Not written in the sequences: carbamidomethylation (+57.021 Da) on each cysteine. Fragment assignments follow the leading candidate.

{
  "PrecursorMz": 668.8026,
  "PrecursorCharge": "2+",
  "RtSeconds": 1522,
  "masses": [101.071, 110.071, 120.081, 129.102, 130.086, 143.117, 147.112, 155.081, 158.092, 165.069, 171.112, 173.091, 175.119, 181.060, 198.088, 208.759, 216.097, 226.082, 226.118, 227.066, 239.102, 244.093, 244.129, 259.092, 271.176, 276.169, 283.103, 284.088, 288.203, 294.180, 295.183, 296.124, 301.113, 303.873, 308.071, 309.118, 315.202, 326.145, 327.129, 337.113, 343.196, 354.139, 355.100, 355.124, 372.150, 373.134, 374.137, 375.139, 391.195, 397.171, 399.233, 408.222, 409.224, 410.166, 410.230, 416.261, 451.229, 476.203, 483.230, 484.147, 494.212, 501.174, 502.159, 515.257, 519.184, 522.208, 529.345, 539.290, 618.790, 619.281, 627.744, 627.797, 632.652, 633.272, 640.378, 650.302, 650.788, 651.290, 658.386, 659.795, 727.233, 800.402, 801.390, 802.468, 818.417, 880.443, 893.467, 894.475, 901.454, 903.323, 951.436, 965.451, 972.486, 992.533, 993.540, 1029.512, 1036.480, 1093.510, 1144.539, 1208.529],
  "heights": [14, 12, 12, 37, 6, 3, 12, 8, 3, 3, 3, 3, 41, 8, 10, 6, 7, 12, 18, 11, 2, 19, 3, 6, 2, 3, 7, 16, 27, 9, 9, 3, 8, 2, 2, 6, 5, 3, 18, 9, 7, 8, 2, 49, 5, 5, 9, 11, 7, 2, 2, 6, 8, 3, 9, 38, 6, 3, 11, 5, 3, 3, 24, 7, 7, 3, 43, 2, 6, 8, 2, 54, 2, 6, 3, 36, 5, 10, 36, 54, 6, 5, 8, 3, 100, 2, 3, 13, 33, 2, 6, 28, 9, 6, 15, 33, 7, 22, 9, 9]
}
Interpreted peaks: 101.071 a(1); 158.092 y(1)-NH3; 175.119 y(1); 216.097 a(2); 226.082 b(2)-H2O; 227.066 b(2)-NH3; 244.093 b(2); 271.176 y(2)-NH3; 283.103 b(3)-H2O; 284.088 b(3)-NH3; 288.203 y(2); 301.113 b(3); 308.071 int M[Oxidation]C; 354.139 b(4)-H2O; 355.124 b(4)-NH3; 372.150 b(4); 399.233 y(3)-NH3; 416.261 y(3); 451.229 y(7)-CH4SO++; 483.230 y(7)++; 501.174 b(5)-H2O; 502.159 b(5)-NH3; 519.184 b(5); 529.345 y(4); 640.378 y(5)-H2O; 658.386 y(5); 659.795 precursor-H2O++; 800.402 y(6)-H2O; 801.390 y(6)-NH3; 818.417 y(6); 901.454 y(7)-CH4SO; 903.323 b(8)-H2O; 965.451 y(7); 972.486 y(8)-CH4SO; 1029.512 y(9)-CH4SO; 1036.480 y(8); 1093.510 y(9); 1144.539 y(10)-CH4SO; 1208.529 y(10)
Rank 1: QDGAM[Oxidation]CELQIR, probability 0.99
Modified residues: oxidation on M5; Chemical formula: C52H89N17O20S2; Precursor mass error: -0.4 ppm; Explained intensity: 60%; Cleavages seen: 10 of 10; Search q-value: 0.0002; Source protein: Obscurin (OBSCN, Q5VST9); Residues: 3322-3332; Measured neutral mass: 1335.591 Da; Order not fixed by the main ion series: none

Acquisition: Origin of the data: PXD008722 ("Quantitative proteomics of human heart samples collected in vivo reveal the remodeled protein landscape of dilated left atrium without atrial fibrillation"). The sample was prepared from Homo sapiens. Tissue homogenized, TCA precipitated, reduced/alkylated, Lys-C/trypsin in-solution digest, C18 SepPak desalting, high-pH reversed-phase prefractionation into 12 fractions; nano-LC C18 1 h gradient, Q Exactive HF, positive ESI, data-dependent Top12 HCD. Recorded for this sample: material: right atrium biopsy; clinical group: mitral valve regurgitation; fraction: 1. Cleavage enzyme: trypsin. The peptide ions were fragmented by HCD.